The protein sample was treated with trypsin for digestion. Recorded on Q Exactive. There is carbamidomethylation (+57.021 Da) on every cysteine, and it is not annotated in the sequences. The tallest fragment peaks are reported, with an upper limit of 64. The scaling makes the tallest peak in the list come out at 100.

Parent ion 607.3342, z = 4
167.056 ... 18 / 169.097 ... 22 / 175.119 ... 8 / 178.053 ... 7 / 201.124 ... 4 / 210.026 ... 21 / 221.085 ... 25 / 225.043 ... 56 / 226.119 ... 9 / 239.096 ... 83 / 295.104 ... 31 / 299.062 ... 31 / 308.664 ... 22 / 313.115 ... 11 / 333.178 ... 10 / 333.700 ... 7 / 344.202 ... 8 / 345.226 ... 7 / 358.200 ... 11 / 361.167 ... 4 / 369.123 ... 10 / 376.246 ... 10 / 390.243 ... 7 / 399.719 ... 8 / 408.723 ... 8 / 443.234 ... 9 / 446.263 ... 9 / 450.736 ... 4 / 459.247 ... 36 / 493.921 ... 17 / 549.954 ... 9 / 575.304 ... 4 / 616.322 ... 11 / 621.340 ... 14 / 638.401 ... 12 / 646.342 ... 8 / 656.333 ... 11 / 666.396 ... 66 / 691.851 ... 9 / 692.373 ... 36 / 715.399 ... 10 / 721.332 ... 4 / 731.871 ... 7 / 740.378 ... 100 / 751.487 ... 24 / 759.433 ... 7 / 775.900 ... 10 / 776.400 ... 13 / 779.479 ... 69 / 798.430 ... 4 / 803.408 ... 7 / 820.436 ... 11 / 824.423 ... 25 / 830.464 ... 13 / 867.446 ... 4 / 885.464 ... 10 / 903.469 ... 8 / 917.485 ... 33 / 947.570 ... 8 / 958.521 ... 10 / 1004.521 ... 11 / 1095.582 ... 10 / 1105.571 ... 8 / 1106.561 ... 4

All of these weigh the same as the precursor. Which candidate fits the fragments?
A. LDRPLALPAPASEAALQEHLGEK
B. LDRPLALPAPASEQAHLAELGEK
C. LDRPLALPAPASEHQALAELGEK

LDRPLALPAPASEHQALAELGEK, labeled C. The counts of b and y ions that match are 15 for A, 18 for B and 20 for C.

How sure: 0.99
Identified fragments:
  169.10 int PA
  201.12 a2
  333.18 y3
  333.70 b6 2+
  390.24 b7 2+
  446.26 y4
  493.92 y14 3+
  549.95 y16 3+
  575.30 y5
  638.40 a6
  646.34 y6
  656.33 y12 2+
  666.40 b6
  691.85 y13 2+
  731.87 y14-NH3 2+
  740.38 y14 2+
  751.49 a7
  759.43 y7
  775.90 y15 2+
  776.40 y15 2+ M+1
  779.48 b7
  824.42 y16 2+
  830.46 y8
  947.57 b9
  958.52 y9
  1095.58 y10
Likely co-fragmented peptide: HLVHEVTSPQAFEGLR [z=3] - y1 175.12, y3 345.23, b5 616.32, y5 621.34, y6 692.37, y7 820.44, b8 903.47, y8 917.49, y9 1004.52, y10 1105.57